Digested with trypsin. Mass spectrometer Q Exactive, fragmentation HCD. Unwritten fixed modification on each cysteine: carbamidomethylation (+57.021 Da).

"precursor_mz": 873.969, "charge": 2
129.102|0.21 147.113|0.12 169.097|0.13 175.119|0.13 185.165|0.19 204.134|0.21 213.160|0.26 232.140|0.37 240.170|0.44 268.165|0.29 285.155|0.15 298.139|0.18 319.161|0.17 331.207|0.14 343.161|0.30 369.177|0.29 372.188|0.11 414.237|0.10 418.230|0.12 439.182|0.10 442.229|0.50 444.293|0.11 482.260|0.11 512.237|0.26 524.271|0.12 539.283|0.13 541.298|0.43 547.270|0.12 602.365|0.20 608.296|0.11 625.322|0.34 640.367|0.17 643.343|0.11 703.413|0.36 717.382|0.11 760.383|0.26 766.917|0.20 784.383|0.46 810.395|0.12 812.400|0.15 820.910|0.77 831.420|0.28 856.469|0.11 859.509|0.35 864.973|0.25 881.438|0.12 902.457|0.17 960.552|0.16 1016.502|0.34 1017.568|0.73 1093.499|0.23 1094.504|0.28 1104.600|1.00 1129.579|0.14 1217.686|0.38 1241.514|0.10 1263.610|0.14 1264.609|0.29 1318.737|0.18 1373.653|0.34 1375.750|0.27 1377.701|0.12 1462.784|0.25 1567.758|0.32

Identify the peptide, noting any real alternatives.
VGQSGTLSGTGVTGTLVGR
Match probability: 0.99

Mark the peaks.
* 129.102 = a2
* 175.119 = y1
* 232.140 = y2
* 285.155 = b3
* 331.207 = y3
* 372.188 = b4
* 444.293 = y4
* 602.365 = y6
* 625.322 = b7-18
* 643.343 = b7
* 703.413 = y7
* 859.509 = y9
* 864.973 = parent-18(2+)
* 960.552 = y10
* 1017.568 = y11
* 1104.600 = y12
* 1217.686 = y13
* 1318.737 = y14
* 1375.750 = y15
* 1462.784 = y16